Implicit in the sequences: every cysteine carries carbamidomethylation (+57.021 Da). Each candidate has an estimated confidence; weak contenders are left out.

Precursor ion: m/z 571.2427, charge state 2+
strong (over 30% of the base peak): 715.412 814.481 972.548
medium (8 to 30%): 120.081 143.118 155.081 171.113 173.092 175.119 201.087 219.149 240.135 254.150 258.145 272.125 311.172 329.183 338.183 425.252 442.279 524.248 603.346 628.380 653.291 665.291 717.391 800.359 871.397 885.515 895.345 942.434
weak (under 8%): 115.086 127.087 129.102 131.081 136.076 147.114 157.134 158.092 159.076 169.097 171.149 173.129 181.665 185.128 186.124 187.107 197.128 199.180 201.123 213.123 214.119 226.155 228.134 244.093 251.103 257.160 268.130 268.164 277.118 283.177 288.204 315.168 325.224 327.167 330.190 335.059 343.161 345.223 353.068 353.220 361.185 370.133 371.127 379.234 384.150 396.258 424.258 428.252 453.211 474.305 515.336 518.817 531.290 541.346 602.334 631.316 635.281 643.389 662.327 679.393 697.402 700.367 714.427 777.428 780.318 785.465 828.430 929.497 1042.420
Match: VFDDPDDYR
Conf.: very likely
Mods: none; Theoretical neutral mass: 1140.4724 Da; Error: -1.3 ppm; Protein's organism: Mycobacterium tuberculosis; Order not shown by the fragments: P5-D6
Fragment matches: 120.081 immonium F; 136.076 immonium Y; 158.092 y1-17; 175.119 y1; 219.149 a2; 338.183 y2; 453.211 y3; 665.291 y5; 780.318 y6; 895.345 y7; 1042.420 y8
Probable co-eluting peptide: AVSAVSSVPAVR (2+), giving 171.113 b2; 258.145 b3; 329.183 b4; 345.223 y3; 428.252 b5; 442.279 y4; 541.346 y5; 628.380 y6; 715.412 y7; 814.481 y8; 885.515 y9; 972.548 y10

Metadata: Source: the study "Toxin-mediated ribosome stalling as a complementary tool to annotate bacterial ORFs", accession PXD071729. The analysed material came from Mycobacterium tuberculosis H37Rv. Cleaved with trypsin. Measured on Orbitrap Eclipse.